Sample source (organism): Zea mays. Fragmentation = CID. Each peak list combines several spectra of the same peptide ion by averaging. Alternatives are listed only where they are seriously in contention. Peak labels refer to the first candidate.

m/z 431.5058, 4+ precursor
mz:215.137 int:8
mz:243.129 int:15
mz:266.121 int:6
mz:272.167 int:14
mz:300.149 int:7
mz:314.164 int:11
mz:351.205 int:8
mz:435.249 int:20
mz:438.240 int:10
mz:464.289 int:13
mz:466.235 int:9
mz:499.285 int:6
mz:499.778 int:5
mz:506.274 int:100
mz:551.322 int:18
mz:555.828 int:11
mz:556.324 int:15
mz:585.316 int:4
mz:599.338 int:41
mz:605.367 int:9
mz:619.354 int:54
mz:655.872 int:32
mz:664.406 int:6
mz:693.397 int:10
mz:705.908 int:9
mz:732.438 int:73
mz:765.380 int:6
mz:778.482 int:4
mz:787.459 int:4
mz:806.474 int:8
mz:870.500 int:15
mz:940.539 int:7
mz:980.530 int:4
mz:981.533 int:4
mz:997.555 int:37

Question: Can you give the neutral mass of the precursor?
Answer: Result 1721.994 Da; calc: (m/z − 1.00728) × 4.

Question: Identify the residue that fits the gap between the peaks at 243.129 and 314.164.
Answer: The two peaks differ by 71.035; this matches alanine (A), residue mass 71.037.

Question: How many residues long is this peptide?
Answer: It has 16 residues.

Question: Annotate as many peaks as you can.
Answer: 215.137 a2, 243.129 b2, 266.121 internal GAH, 272.167 y2, 300.149 internal EAV, 314.164 b3, 435.249 y7++, 499.285 y9++, 499.778 y9++ iso1, 506.274 y4, 555.828 y10++, 556.324 y10++ iso1, 599.338 y11++, 619.354 y5, 655.872 y12++, 732.438 y6, 940.539 y8, 980.530 y9-NH3, 981.533 y9-NH3 iso1, 997.555 y9

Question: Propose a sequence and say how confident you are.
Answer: LEAVLSIGAHLIPHPR
How sure: 99%
Could also be: none close

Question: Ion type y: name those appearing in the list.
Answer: y2, y4, y5, y6, y7, y8, y9, y10, y11 and y12.

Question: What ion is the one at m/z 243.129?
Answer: The identity of the m/z 243.129 peak is b2: the first 2 residues (LE), charge 1+.

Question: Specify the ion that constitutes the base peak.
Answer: That's y4 at m/z 506.274, in other words the last 4 residues (PHPR), charge 1+.